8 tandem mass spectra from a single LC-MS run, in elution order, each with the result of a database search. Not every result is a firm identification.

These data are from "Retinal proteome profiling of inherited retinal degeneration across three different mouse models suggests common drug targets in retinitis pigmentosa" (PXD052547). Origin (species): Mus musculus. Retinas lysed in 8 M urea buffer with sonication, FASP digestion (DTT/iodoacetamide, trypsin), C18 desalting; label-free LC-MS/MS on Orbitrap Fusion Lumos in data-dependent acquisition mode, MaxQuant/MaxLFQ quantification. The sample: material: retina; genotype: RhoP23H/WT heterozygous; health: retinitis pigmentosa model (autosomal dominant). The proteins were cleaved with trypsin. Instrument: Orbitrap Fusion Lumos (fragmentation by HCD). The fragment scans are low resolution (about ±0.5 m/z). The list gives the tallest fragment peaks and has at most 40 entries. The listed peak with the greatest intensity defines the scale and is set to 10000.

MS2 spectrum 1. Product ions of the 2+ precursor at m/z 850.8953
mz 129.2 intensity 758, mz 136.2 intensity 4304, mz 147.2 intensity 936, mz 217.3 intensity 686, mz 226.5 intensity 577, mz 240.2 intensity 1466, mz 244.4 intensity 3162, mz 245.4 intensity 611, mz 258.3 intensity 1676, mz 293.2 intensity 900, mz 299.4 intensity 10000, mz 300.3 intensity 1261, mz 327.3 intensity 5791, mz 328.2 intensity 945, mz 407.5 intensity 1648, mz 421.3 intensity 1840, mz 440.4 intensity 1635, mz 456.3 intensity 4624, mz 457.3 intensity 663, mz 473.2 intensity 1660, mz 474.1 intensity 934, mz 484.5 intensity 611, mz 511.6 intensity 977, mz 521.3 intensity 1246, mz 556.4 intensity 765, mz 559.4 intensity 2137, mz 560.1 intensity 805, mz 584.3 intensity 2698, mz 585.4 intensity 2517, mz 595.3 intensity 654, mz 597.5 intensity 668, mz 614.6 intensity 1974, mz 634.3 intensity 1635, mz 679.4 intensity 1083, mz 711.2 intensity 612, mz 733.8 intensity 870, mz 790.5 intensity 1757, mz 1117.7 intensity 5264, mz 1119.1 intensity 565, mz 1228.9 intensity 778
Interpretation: YYEQPDN[Deamidated]GVLNYPK, probable
Modifications: deamidation on N7 | Elemental formula: C78H109N17O26 | Error: +1.8 ppm | From protein: Sodium/potassium-transporting ATPase subunit beta-2 (Atp1b2, P14231) | Position in protein: 134-147
Annotation:
mz 129.2 intensity 758 y1-H2O, mz 136.2 intensity 4304 n/a, mz 147.2 intensity 936 y1, mz 217.3 intensity 686 n/a, mz 226.5 intensity 577 n/a, mz 240.2 intensity 1466 n/a, mz 244.4 intensity 3162 y2, mz 245.4 intensity 611 n/a, mz 258.3 intensity 1676 n/a, mz 293.2 intensity 900 n/a, mz 299.4 intensity 10000 a2, mz 300.3 intensity 1261 n/a, mz 327.3 intensity 5791 b2, mz 328.2 intensity 945 n/a, mz 407.5 intensity 1648 y3, mz 421.3 intensity 1840 n/a, mz 440.4 intensity 1635 n/a, mz 456.3 intensity 4624 b3, mz 457.3 intensity 663 b3 13C, mz 473.2 intensity 1660 n/a, mz 474.1 intensity 934 n/a, mz 484.5 intensity 611 n/a, mz 511.6 intensity 977 n/a, mz 521.3 intensity 1246 y4, mz 556.4 intensity 765 a4, mz 559.4 intensity 2137 y10++, mz 560.1 intensity 805 n/a, mz 584.3 intensity 2698 b4, mz 585.4 intensity 2517 n/a, mz 595.3 intensity 654 n/a, mz 597.5 intensity 668 n/a, mz 614.6 intensity 1974 y11-H2O++, mz 634.3 intensity 1635 y5, mz 679.4 intensity 1083 n/a, mz 711.2 intensity 612 n/a, mz 733.8 intensity 870 y6, mz 790.5 intensity 1757 y7, mz 1117.7 intensity 5264 y10, mz 1119.1 intensity 565 n/a, mz 1228.9 intensity 778 n/a

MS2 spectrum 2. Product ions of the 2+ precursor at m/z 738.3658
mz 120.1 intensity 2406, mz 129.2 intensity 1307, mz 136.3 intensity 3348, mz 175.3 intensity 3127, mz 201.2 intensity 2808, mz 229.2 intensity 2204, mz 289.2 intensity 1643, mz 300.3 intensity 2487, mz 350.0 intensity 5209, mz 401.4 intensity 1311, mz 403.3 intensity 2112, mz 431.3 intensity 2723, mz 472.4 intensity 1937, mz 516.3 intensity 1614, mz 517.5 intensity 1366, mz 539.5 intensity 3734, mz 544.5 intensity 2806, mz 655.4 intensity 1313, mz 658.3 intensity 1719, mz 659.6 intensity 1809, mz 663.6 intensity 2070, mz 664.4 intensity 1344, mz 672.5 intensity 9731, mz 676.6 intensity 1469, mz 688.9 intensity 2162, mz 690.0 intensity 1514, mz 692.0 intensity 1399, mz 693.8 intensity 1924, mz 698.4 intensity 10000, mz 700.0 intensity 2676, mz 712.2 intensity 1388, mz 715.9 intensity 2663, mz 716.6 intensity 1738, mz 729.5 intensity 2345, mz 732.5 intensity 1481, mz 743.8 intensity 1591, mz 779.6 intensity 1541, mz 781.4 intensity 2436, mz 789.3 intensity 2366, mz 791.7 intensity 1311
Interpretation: MPAC[Carbamidomethyl]N[Deamidated]IMLLGAQR, unlikely or MPAC[Carbamidomethyl]NIMLLGAQ[Deamidated]R, unlikely or MPAC[Carbamidomethyl]NIMLLGAQR selected as M+1, unlikely
Annotation for the leading candidate:
mz 120.1 intensity 2406 n/a, mz 129.2 intensity 1307 n/a, mz 136.3 intensity 3348 n/a, mz 175.3 intensity 3127 y1, mz 201.2 intensity 2808 a2, mz 229.2 intensity 2204 b2, mz 289.2 intensity 1643 n/a, mz 300.3 intensity 2487 b3, mz 350.0 intensity 5209 n/a, mz 401.4 intensity 1311 n/a, mz 403.3 intensity 2112 n/a, mz 431.3 intensity 2723 y4, mz 472.4 intensity 1937 n/a, mz 516.3 intensity 1614 n/a, mz 517.5 intensity 1366 n/a, mz 539.5 intensity 3734 n/a, mz 544.5 intensity 2806 y5, mz 655.4 intensity 1313 n/a, mz 658.3 intensity 1719 n/a, mz 659.6 intensity 1809 n/a, mz 663.6 intensity 2070 n/a, mz 664.4 intensity 1344 n/a, mz 672.5 intensity 9731 n/a, mz 676.6 intensity 1469 n/a, mz 688.9 intensity 2162 n/a, mz 690.0 intensity 1514 n/a, mz 692.0 intensity 1399 n/a, mz 693.8 intensity 1924 n/a, mz 698.4 intensity 10000 n/a, mz 700.0 intensity 2676 n/a, mz 712.2 intensity 1388 n/a, mz 715.9 intensity 2663 n/a, mz 716.6 intensity 1738 n/a, mz 729.5 intensity 2345 parent-H2O++, mz 732.5 intensity 1481 n/a, mz 743.8 intensity 1591 n/a, mz 779.6 intensity 1541 n/a, mz 781.4 intensity 2436 n/a, mz 789.3 intensity 2366 n/a, mz 791.7 intensity 1311 n/a

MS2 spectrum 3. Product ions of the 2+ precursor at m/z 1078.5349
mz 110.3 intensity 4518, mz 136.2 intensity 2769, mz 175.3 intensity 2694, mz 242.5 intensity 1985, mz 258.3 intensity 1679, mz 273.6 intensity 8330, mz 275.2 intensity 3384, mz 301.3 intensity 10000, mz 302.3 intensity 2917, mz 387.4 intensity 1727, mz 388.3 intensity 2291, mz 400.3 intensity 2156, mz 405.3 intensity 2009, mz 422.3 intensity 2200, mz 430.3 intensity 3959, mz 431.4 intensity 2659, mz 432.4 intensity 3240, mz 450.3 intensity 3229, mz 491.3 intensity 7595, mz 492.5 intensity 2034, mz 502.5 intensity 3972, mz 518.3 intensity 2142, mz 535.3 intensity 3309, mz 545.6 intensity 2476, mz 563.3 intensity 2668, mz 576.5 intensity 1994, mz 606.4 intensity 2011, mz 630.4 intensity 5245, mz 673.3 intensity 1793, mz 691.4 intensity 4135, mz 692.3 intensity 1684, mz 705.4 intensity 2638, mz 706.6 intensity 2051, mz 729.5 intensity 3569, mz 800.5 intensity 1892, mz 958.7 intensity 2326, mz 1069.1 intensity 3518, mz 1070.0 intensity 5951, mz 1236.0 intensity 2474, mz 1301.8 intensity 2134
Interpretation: YAGSALQYEDVGTAVQNLQK selected as M+1, likely or YAGSALQ[Deamidated]YEDVGTAVQNLQK, unlikely
From protein: Vacuolar protein sorting-associated protein VTA1 homolog (Vta1, Q9CR26) | Position in protein: 280-299
Annotation for the leading candidate:
mz 110.3 intensity 4518 n/a, mz 136.2 intensity 2769 n/a, mz 175.3 intensity 2694 n/a, mz 242.5 intensity 1985 n/a, mz 258.3 intensity 1679 y2-NH3, mz 273.6 intensity 8330 n/a, mz 275.2 intensity 3384 y2, mz 301.3 intensity 10000 n/a, mz 302.3 intensity 2917 n/a, mz 387.4 intensity 1727 n/a, mz 388.3 intensity 2291 y3, mz 400.3 intensity 2156 n/a, mz 405.3 intensity 2009 n/a, mz 422.3 intensity 2200 a5, mz 430.3 intensity 3959 n/a, mz 431.4 intensity 2659 n/a, mz 432.4 intensity 3240 n/a, mz 450.3 intensity 3229 b5, mz 491.3 intensity 7595 n/a, mz 492.5 intensity 2034 n/a, mz 502.5 intensity 3972 y4, mz 518.3 intensity 2142 n/a, mz 535.3 intensity 3309 a6, mz 545.6 intensity 2476 n/a, mz 563.3 intensity 2668 b6, mz 576.5 intensity 1994 n/a, mz 606.4 intensity 2011 n/a, mz 630.4 intensity 5245 y5, mz 673.3 intensity 1793 b7-H2O, mz 691.4 intensity 4135 b7, mz 692.3 intensity 1684 b7 13C, mz 705.4 intensity 2638 n/a, mz 706.6 intensity 2051 n/a, mz 729.5 intensity 3569 y6, mz 800.5 intensity 1892 y7, mz 958.7 intensity 2326 y9, mz 1069.1 intensity 3518 parent-H2O++, mz 1070.0 intensity 5951 n/a, mz 1236.0 intensity 2474 n/a, mz 1301.8 intensity 2134 y12

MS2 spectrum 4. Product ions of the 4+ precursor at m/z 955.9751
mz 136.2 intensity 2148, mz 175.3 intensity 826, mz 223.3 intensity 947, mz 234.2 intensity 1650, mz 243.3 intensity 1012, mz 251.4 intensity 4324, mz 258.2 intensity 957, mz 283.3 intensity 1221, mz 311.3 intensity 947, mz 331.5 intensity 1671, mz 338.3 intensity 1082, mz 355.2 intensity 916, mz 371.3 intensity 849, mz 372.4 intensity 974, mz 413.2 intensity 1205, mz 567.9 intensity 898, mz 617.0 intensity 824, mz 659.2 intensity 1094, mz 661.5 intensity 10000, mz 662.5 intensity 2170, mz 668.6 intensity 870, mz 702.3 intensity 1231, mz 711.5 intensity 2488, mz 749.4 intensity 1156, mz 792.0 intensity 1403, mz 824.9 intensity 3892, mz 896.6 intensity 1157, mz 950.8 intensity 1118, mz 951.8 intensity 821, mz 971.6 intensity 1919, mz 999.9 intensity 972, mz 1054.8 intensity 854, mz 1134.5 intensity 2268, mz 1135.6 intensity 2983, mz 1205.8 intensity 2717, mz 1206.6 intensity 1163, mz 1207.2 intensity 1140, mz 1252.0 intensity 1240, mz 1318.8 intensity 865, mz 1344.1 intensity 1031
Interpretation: LHSMKEGIHAQQKEPM[Oxidation]IGVN[Deamidated]QELAYFYPELFR, unlikely or LHSMKEGIHAQQ[Deamidated]KEPM[Oxidation]IGVNQELAYFYPELFR, unlikely or LHSMKEGIHAQQKEPM[Oxidation]IGVNQ[Deamidated]ELAYFYPELFR, unlikely or LHSMKEGIHAQ[Deamidated]QKEPM[Oxidation]IGVNQELAYFYPELFR, unlikely
The site of the modification is ambiguous.
From protein: Alpha-S1-casein (CSN1S1, P02662) | Position in protein: 135-166
Annotation for the leading candidate:
mz 136.2 intensity 2148 immonium Y, mz 175.3 intensity 826 y1, mz 223.3 intensity 947 a2, mz 234.2 intensity 1650 n/a, mz 243.3 intensity 1012 n/a, mz 251.4 intensity 4324 b2, mz 258.2 intensity 957 n/a, mz 283.3 intensity 1221 n/a, mz 311.3 intensity 947 n/a, mz 331.5 intensity 1671 y5++, mz 338.3 intensity 1082 b3, mz 355.2 intensity 916 n/a, mz 371.3 intensity 849 n/a, mz 372.4 intensity 974 n/a, mz 413.2 intensity 1205 n/a, mz 567.9 intensity 898 y8++, mz 617.0 intensity 824 b11++, mz 659.2 intensity 1094 b17+++, mz 661.5 intensity 10000 y5, mz 662.5 intensity 2170 y5 13C, mz 668.6 intensity 870 n/a, mz 702.3 intensity 1231 n/a, mz 711.5 intensity 2488 b19+++, mz 749.4 intensity 1156 n/a, mz 792.0 intensity 1403 n/a, mz 824.9 intensity 3892 n/a, mz 896.6 intensity 1157 b8, mz 950.8 intensity 1118 n/a, mz 951.8 intensity 821 n/a, mz 971.6 intensity 1919 y7, mz 999.9 intensity 972 n/a, mz 1054.8 intensity 854 n/a, mz 1134.5 intensity 2268 n/a, mz 1135.6 intensity 2983 n/a, mz 1205.8 intensity 2717 y9, mz 1206.6 intensity 1163 y9 13C, mz 1207.2 intensity 1140 n/a, mz 1252.0 intensity 1240 b22++, mz 1318.8 intensity 865 y10, mz 1344.1 intensity 1031 b24++

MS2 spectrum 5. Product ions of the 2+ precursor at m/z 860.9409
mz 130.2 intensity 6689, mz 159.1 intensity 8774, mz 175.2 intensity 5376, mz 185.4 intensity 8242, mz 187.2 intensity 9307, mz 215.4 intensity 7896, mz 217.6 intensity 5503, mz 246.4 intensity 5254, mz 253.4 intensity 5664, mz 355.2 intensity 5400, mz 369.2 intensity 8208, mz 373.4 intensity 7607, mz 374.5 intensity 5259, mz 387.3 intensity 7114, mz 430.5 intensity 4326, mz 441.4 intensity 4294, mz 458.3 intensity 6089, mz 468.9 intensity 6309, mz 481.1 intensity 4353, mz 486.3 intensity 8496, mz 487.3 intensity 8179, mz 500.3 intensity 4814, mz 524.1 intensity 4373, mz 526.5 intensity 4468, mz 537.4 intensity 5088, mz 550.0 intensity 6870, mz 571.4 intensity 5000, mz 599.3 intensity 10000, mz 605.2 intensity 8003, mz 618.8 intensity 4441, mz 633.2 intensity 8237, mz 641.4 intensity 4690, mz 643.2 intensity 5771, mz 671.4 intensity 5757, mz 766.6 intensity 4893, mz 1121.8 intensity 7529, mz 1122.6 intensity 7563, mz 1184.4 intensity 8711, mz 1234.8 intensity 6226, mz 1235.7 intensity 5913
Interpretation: VGDTLLGMATQC[Carbamidomethyl]VQVK selected as M+1, possible or VGDTLLGMATQ[Deamidated]C[Carbamidomethyl]VQVK, unlikely
The 1 Da shift has two readings: isotope or deamidation.
Annotation for the leading candidate:
mz 130.2 intensity 6689 n/a, mz 159.1 intensity 8774 n/a, mz 175.2 intensity 5376 n/a, mz 185.4 intensity 8242 n/a, mz 187.2 intensity 9307 n/a, mz 215.4 intensity 7896 n/a, mz 217.6 intensity 5503 n/a, mz 246.4 intensity 5254 y2, mz 253.4 intensity 5664 n/a, mz 355.2 intensity 5400 b4-H2O, mz 369.2 intensity 8208 n/a, mz 373.4 intensity 7607 b4, mz 374.5 intensity 5259 n/a, mz 387.3 intensity 7114 n/a, mz 430.5 intensity 4326 n/a, mz 441.4 intensity 4294 n/a, mz 458.3 intensity 6089 n/a, mz 468.9 intensity 6309 n/a, mz 481.1 intensity 4353 n/a, mz 486.3 intensity 8496 b5, mz 487.3 intensity 8179 n/a, mz 500.3 intensity 4814 n/a, mz 524.1 intensity 4373 n/a, mz 526.5 intensity 4468 n/a, mz 537.4 intensity 5088 n/a, mz 550.0 intensity 6870 n/a, mz 571.4 intensity 5000 n/a, mz 599.3 intensity 10000 b6, mz 605.2 intensity 8003 n/a, mz 618.8 intensity 4441 n/a, mz 633.2 intensity 8237 y5, mz 641.4 intensity 4690 n/a, mz 643.2 intensity 5771 n/a, mz 671.4 intensity 5757 n/a, mz 766.6 intensity 4893 n/a, mz 1121.8 intensity 7529 y10, mz 1122.6 intensity 7563 n/a, mz 1184.4 intensity 8711 n/a, mz 1234.8 intensity 6226 y11, mz 1235.7 intensity 5913 y11 13C

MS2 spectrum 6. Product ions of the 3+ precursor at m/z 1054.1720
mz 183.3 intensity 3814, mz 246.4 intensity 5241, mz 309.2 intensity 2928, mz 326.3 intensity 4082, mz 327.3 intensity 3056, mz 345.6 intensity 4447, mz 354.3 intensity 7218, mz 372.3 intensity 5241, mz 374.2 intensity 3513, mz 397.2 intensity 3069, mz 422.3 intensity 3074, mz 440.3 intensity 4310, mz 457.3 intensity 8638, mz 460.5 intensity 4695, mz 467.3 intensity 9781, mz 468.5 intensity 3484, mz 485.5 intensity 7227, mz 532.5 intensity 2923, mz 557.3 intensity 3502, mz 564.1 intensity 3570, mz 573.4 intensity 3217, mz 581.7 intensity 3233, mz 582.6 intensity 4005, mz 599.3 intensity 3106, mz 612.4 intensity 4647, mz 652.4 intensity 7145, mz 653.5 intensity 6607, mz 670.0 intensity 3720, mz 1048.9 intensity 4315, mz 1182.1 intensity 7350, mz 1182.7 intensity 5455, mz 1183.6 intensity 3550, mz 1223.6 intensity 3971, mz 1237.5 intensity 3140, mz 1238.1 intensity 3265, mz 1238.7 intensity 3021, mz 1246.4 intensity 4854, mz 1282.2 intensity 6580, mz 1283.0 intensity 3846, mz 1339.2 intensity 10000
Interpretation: EGANINAQSQN[Deamidated]GFTPLYMAAQENHIDVVK, likely or EGANINAQSQ[Deamidated]NGFTPLYMAAQENHIDVVK, unlikely
The site of the modification is ambiguous.
From protein: Ankyrin-2 (Ank2, Q8C8R3) | Position in protein: 119-147
Annotation for the leading candidate:
mz 183.3 intensity 3814 n/a, mz 246.4 intensity 5241 y2, mz 309.2 intensity 2928 n/a, mz 326.3 intensity 4082 n/a, mz 327.3 intensity 3056 n/a, mz 345.6 intensity 4447 y3, mz 354.3 intensity 7218 b4-H2O, mz 372.3 intensity 5241 b4, mz 374.2 intensity 3513 n/a, mz 397.2 intensity 3069 n/a, mz 422.3 intensity 3074 n/a, mz 440.3 intensity 4310 n/a, mz 457.3 intensity 8638 n/a, mz 460.5 intensity 4695 y4, mz 467.3 intensity 9781 n/a, mz 468.5 intensity 3484 n/a, mz 485.5 intensity 7227 b5, mz 532.5 intensity 2923 y9-H2O++, mz 557.3 intensity 3502 n/a, mz 564.1 intensity 3570 n/a, mz 573.4 intensity 3217 y5, mz 581.7 intensity 3233 n/a, mz 582.6 intensity 4005 n/a, mz 599.3 intensity 3106 b6, mz 612.4 intensity 4647 n/a, mz 652.4 intensity 7145 n/a, mz 653.5 intensity 6607 n/a, mz 670.0 intensity 3720 n/a, mz 1048.9 intensity 4315 n/a, mz 1182.1 intensity 7350 y21++, mz 1182.7 intensity 5455 n/a, mz 1183.6 intensity 3550 n/a, mz 1223.6 intensity 3971 y11, mz 1237.5 intensity 3140 n/a, mz 1238.1 intensity 3265 n/a, mz 1238.7 intensity 3021 n/a, mz 1246.4 intensity 4854 y22++, mz 1282.2 intensity 6580 n/a, mz 1283.0 intensity 3846 n/a, mz 1339.2 intensity 10000 n/a

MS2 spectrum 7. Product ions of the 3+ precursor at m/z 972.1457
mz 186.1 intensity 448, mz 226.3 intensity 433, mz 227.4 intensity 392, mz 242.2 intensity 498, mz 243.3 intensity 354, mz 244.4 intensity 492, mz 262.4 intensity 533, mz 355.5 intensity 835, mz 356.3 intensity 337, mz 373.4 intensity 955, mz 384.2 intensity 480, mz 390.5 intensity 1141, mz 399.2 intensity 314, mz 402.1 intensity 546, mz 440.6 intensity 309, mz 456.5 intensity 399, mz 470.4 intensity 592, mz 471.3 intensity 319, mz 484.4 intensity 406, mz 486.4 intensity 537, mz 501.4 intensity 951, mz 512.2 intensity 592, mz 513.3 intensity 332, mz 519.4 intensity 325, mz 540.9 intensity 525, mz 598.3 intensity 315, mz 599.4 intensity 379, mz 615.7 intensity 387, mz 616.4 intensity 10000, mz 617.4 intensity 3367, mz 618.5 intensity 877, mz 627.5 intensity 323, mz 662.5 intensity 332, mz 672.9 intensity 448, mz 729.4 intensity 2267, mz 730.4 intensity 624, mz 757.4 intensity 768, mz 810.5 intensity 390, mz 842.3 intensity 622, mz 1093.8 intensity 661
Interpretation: SPQAQDTLGSLAGGQTGC[Carbamidomethyl]TIQLLPEQDK selected as M+1, likely or SPQAQDTLGSLAGGQ[Deamidated]TGC[Carbamidomethyl]TIQLLPEQDK, unlikely
Annotation for the leading candidate:
mz 186.1 intensity 448 n/a, mz 226.3 intensity 433 n/a, mz 227.4 intensity 392 n/a, mz 242.2 intensity 498 n/a, mz 243.3 intensity 354 n/a, mz 244.4 intensity 492 n/a, mz 262.4 intensity 533 n/a, mz 355.5 intensity 835 n/a, mz 356.3 intensity 337 n/a, mz 373.4 intensity 955 n/a, mz 384.2 intensity 480 b4, mz 390.5 intensity 1141 n/a, mz 399.2 intensity 314 n/a, mz 402.1 intensity 546 n/a, mz 440.6 intensity 309 n/a, mz 456.5 intensity 399 n/a, mz 470.4 intensity 592 n/a, mz 471.3 intensity 319 n/a, mz 484.4 intensity 406 n/a, mz 486.4 intensity 537 n/a, mz 501.4 intensity 951 n/a, mz 512.2 intensity 592 b5, mz 513.3 intensity 332 n/a, mz 519.4 intensity 325 y4, mz 540.9 intensity 525 n/a, mz 598.3 intensity 315 y5-H2O, mz 599.4 intensity 379 n/a, mz 615.7 intensity 387 n/a, mz 616.4 intensity 10000 y5, mz 617.4 intensity 3367 y5 13C, mz 618.5 intensity 877 n/a, mz 627.5 intensity 323 b6, mz 662.5 intensity 332 n/a, mz 672.9 intensity 448 y11++, mz 729.4 intensity 2267 y6, mz 730.4 intensity 624 y6 13C, mz 757.4 intensity 768 n/a, mz 810.5 intensity 390 n/a, mz 842.3 intensity 622 n/a, mz 1093.8 intensity 661 y21++

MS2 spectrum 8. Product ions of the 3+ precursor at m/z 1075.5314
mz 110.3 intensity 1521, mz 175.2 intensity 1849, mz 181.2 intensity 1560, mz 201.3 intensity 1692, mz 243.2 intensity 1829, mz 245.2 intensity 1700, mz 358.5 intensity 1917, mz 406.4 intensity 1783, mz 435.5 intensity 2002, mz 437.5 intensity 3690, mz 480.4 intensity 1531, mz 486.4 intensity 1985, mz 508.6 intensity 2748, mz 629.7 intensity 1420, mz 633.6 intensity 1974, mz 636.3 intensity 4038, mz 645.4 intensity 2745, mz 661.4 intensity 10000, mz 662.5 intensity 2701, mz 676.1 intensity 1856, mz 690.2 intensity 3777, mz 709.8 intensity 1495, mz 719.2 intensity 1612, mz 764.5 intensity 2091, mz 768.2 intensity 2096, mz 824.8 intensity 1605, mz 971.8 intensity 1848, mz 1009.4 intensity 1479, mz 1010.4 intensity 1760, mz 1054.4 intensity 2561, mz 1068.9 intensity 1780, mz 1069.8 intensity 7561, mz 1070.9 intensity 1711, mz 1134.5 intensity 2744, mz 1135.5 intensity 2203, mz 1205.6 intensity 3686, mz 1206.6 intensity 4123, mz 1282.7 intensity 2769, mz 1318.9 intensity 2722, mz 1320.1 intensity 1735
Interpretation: EGIHAQQKEPM[Oxidation]IGVN[Deamidated]QELAYFYPELFR, unlikely or EGIHAQQ[Deamidated]KEPM[Oxidation]IGVNQELAYFYPELFR, unlikely or EGIHAQQKEPM[Oxidation]IGVNQ[Deamidated]ELAYFYPELFR, unlikely or EGIHAQQKEPM[Oxidation]IGVNQELAYFYPELFR selected as M+1, unlikely
From protein: Alpha-S1-casein (CSN1S1, P02662) | Position in protein: 140-166
Annotation for the leading candidate:
mz 110.3 intensity 1521 immonium H, mz 175.2 intensity 1849 y1, mz 181.2 intensity 1560 n/a, mz 201.3 intensity 1692 n/a, mz 243.2 intensity 1829 n/a, mz 245.2 intensity 1700 n/a, mz 358.5 intensity 1917 n/a, mz 406.4 intensity 1783 n/a, mz 435.5 intensity 2002 y3, mz 437.5 intensity 3690 b4, mz 480.4 intensity 1531 a5, mz 486.4 intensity 1985 y7++, mz 508.6 intensity 2748 n/a, mz 629.7 intensity 1420 n/a, mz 633.6 intensity 1974 b11++, mz 636.3 intensity 4038 b6, mz 645.4 intensity 2745 n/a, mz 661.4 intensity 10000 y5, mz 662.5 intensity 2701 y5 13C, mz 676.1 intensity 1856 n/a, mz 690.2 intensity 3777 b12++, mz 709.8 intensity 1495 n/a, mz 719.2 intensity 1612 n/a, mz 764.5 intensity 2091 b7, mz 768.2 intensity 2096 b14++, mz 824.8 intensity 1605 y6, mz 971.8 intensity 1848 y7 or y16-H2O++, mz 1009.4 intensity 1479 n/a, mz 1010.4 intensity 1760 n/a, mz 1054.4 intensity 2561 y17++, mz 1068.9 intensity 1780 n/a, mz 1069.8 intensity 7561 parent-H2O+++, mz 1070.9 intensity 1711 n/a, mz 1134.5 intensity 2744 y8, mz 1135.5 intensity 2203 y8 13C, mz 1205.6 intensity 3686 y9, mz 1206.6 intensity 4123 n/a, mz 1282.7 intensity 2769 b22++, mz 1318.9 intensity 2722 y10, mz 1320.1 intensity 1735 n/a